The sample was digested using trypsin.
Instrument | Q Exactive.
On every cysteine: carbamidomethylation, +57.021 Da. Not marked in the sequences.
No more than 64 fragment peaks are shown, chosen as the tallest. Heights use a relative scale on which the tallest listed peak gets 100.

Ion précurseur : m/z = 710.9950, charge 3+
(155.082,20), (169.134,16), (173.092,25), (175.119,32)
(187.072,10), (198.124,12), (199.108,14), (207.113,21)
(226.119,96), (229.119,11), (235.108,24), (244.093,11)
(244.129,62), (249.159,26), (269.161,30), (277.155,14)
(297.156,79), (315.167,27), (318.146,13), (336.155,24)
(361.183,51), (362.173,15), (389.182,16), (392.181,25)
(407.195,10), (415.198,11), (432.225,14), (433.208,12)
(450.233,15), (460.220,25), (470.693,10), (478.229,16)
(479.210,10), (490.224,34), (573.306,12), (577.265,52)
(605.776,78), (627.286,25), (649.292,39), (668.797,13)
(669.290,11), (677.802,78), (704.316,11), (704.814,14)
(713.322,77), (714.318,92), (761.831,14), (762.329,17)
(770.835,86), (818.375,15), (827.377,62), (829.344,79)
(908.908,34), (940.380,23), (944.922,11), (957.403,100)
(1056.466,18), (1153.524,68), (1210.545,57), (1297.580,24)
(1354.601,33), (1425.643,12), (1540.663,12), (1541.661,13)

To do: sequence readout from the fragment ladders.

A neutral mass of 2129.963 Da follows from the precursor at m/z 710.9950 with charge 3+.

Take water plus a proton (19.018) as the start and read the y series from the C-terminus:
y1 175.119: +156.101 = R
y? 361.183: +186.064 = maybe W, or A + D, or E + G; order not shown
y? 490.224: +129.041 = E
y? 627.286: +137.062 = H
y? 714.318: +87.032 = S
y? 829.344: +115.026 = D
y? 957.403: +128.059 = Q
y? 1056.466: +99.063 = V
y? 1153.524: +97.058 = P
y? 1210.545: +57.021 = G
y? 1297.580: +87.035 = S
y? 1354.601: +57.021 = G
y? 1425.643: +71.042 = A
y? 1540.663: +115.020 = D
End of the y ladder to MH+: 590.31 = a gap, left open

b series read N-terminus first; origin at a proton (1.007):
b? 244.129: +243.122 = maybe D + K, or R + S; order not shown
b? 315.167: +71.038 = A
b? 478.229: +163.062 = Y

The complement of y 1540.663 lies 113.09 from b 478.229: L/I

Putting the steps together: <gap 243.122>AYLDAGSGPVQDSHE<gap 186.064>R. This is not a full sequence. L is written for L/I.

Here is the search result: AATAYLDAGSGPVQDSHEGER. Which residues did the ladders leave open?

- AAT: calculated 243.122, observed 243.122
- GE: calculated 186.064, observed 186.064
Whole peptide: calculated 2129.961 Da, measured 2129.963.

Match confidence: 0.99
Peak identities:
- 155.082: GP internal
- 173.092: AT internal
- 175.119: y1+
- 187.072: DA internal
- 207.113: AY-CO internal
- 226.119: b3-H2O+
- 229.119: LD internal
- 235.108: AY internal
- 244.093: QD internal
- 244.129: b3+
- 249.159: YL-CO internal
- 277.155: YL internal
- 297.156: b4-H2O+
- 315.167: b4+
- 318.146: TAY-H2O internal
- 336.155: TAY internal
- 361.183: y3+
- 392.181: YLD internal
- 407.195: ATAY internal
- 450.233: a5+
- 460.220: b5-H2O+
- 470.693: y8-NH3++
- 478.229: b5+
- 479.210: y8++
- 490.224: y4+
- 573.306: b6-H2O+
- 577.265: y10++
- 605.776: y11++
- 627.286: y5+
- 649.292: y12++
- 668.797: y13-H2O++
- 669.290: y13-NH3++
- 677.802: y13++
- 704.316: y14-H2O++
- 704.814: y14-NH3++
- 713.322: y14++
- 714.318: y6+
- 761.831: y15-H2O++
- 762.329: y15-NH3++
- 770.835: y15++
- 818.375: y16-H2O++
- 827.377: y16++
- 829.344: y7+
- 908.908: y17++
- 940.380: y8-NH3+
- 957.403: y8+
- 1056.466: y9+
- 1153.524: y10+
- 1210.545: y11+
- 1297.580: y12+
- 1354.601: y13+
- 1425.643: y14+
- 1540.663: y15+
- 1541.661: y15+ M+1